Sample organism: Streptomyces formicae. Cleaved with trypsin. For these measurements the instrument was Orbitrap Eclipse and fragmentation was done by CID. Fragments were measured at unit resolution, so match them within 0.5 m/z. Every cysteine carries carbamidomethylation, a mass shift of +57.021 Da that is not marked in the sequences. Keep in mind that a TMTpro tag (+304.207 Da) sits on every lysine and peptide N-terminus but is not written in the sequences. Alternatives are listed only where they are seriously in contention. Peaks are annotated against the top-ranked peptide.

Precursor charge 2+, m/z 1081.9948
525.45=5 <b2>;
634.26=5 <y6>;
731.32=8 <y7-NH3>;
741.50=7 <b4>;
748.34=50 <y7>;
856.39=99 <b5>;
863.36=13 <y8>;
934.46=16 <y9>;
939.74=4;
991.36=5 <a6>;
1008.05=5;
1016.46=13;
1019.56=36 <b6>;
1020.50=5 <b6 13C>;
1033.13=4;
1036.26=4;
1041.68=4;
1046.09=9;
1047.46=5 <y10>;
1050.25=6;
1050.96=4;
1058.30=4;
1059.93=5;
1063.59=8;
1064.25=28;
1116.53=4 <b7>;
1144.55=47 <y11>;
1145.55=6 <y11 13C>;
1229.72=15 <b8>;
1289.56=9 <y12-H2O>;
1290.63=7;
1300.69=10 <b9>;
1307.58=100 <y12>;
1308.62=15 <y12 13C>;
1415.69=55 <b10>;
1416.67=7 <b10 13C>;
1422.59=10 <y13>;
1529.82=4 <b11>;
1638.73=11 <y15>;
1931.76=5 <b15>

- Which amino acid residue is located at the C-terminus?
  R, arginine.

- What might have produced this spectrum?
  GYSEDYPIADNGSEEGR - secure

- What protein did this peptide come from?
  OmpA-like domain-containing protein (KY5_5146, A0A291QFB2), residues 176 to 192.